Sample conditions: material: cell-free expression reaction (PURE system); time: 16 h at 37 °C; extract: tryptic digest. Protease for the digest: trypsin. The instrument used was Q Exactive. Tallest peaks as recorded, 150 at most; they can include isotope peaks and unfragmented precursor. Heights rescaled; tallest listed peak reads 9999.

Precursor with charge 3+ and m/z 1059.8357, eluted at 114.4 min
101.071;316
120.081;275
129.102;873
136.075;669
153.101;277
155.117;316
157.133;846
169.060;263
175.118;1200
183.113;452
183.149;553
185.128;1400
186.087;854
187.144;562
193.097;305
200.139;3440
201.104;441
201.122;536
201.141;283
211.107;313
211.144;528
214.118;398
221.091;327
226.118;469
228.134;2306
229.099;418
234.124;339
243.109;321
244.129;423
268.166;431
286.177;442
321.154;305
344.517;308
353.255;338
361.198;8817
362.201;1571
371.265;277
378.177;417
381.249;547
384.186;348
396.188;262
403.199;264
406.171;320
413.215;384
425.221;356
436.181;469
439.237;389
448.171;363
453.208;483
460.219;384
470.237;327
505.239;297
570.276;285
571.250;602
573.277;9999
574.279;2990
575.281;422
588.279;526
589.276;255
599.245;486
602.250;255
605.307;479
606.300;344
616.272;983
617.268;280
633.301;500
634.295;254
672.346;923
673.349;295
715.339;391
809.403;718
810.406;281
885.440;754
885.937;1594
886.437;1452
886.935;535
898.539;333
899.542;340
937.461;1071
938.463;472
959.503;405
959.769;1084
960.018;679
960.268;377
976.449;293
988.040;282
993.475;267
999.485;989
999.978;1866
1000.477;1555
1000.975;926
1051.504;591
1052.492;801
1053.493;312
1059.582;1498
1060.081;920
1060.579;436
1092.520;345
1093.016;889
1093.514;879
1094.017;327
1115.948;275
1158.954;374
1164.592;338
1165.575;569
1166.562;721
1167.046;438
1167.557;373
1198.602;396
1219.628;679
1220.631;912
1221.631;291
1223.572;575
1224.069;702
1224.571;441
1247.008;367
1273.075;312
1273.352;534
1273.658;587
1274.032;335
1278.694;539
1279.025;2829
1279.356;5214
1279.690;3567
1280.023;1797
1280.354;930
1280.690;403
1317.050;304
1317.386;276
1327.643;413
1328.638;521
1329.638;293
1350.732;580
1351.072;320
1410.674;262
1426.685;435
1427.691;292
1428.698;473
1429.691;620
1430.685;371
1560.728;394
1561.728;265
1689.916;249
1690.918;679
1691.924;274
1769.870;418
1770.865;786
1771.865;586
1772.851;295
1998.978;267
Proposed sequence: NLGQGYVNFGEPMPLMTYLN(deam)QHVPDWR
ID confidence: 95%
PTMs: deamidation on N20
Elemental formula: C144H209N37O41S2
Error: +0.1 ppm
Cleavages seen: 19 of 26
Source protein: Glycerol-3-phosphate acyltransferase (plsB, P58130)
Precursor neutral mass: 3176.485 Da
Order taken from the database: N1-L2, G3-Q4, N8-F9, G10-E11, P12-M13, P14-L15, P24-D25
Peak assignments: 175.118 y_1, 361.198 y_2, 573.277 y_4, 672.346 y_5, 809.403 y_6, 937.461 y_7, 1052.492 y_8, 1165.575 y_9, 1328.638 y_10, 1429.691 y_11, 715.339 y_11++, 1560.728 y_12, 1770.865 y_14, 885.937 y_14++, 1998.978 y_16, 999.978 y_16++, 1093.016 y_18++, 1223.572 y_20++, 228.134 b_2, 413.215 b_4, 470.237 b_5, 633.301 b_6, 993.475 b_9, 211.107 b_2-NH3, 396.188 b_4-NH3, 453.208 b_5-NH3, 616.272 b_6-NH3, 976.449 b_9-NH3, 200.139 a_2, 605.307 a_6, 183.149 internal PL-CO, 186.087 internal GQ, 193.097 internal GY-CO, 201.104 internal PM-CO, 211.144 internal PL, 214.118 internal VN, 221.091 internal GY, 229.099 internal PM, 243.109 internal GQG, 406.171 internal GQGY, 439.237 internal PMPL, 570.276 internal PMPLM, 606.300 internal PLMTY, 101.071 Q immonium, 120.081 F immonium, 136.075 Y immonium, 201.141 a_2 isotope, 362.201 y_2 isotope, 574.279 y_4 isotope, 575.281 y_4 2nd isotope, 673.349 y_5 isotope, 810.406 y_6 isotope, 886.437 y_14++ isotope, 886.935 y_14++ 2nd isotope, 938.463 y_7 isotope, 1000.477 y_16++ isotope, 1000.975 y_16++ 2nd isotope, 1053.493 y_8 isotope, 1093.514 y_18++ isotope, 1094.017 y_18++ 2nd isotope, 1224.069 y_20++ isotope, 1224.571 y_20++ 2nd isotope, 1329.638 y_10 isotope, 1430.685 y_11 isotope, 1561.728 y_12 isotope, 1771.865 y_14 isotope